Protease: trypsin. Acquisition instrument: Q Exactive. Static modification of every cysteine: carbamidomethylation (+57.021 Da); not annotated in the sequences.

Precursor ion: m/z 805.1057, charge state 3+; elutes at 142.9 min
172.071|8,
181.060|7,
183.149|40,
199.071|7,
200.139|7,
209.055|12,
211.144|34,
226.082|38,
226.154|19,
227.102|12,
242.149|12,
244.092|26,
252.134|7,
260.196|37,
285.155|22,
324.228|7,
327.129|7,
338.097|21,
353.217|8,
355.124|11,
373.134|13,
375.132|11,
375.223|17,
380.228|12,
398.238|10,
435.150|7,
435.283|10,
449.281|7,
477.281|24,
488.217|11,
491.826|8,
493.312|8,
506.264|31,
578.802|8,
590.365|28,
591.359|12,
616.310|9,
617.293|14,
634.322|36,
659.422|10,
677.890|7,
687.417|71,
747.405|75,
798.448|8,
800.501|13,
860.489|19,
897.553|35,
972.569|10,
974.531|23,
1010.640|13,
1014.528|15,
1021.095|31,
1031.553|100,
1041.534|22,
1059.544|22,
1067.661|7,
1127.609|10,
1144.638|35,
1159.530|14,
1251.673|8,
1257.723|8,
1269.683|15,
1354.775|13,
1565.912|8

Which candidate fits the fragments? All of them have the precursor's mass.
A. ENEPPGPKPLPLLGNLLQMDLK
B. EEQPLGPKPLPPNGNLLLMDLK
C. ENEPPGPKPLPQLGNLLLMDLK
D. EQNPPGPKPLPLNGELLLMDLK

(A)
Matched fragment ions of the b and y series: 19 for A, 3 for B, 12 for C and 4 for D.

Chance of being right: 0.90
Annotation: 172.071 (int. GN) | 183.149 (int. PL-CO) | 211.144 (int. PL) | 226.082 (b2-H2O) | 226.154 (int. PK) | 227.102 (int. EP) | 242.149 (int. LQ) | 244.092 (b2) | 252.134 (int. PPG) | 260.196 (y2) | 285.155 (int. LGN) | 324.228 (int. LPL) | 355.124 (b3-H2O) | 373.134 (b3) | 375.132 (int. QMD) | 375.223 (y3) | 380.228 (int. PGPK) | 398.238 (int. LLGN) | 477.281 (int. PPGPK) | 488.217 (int. LQMD) | 506.264 (y4) | 578.802 (b11++) | 590.365 (int. PGPKPL) | 616.310 (y5-H2O) | 617.293 (y5-NH3) | 634.322 (y5) | 677.890 (y12++) | 747.405 (y6) | 860.489 (y7) | 972.569 (y18++) | 974.531 (y8) | 1014.528 (y9-NH3) | 1021.095 (y19++) | 1031.553 (y9) | 1041.534 (b10-H2O) | 1059.544 (b10) | 1127.609 (y10-NH3) | 1144.638 (y10) | 1251.673 (b12-H2O) | 1257.723 (y11) | 1269.683 (b12) | 1354.775 (y12)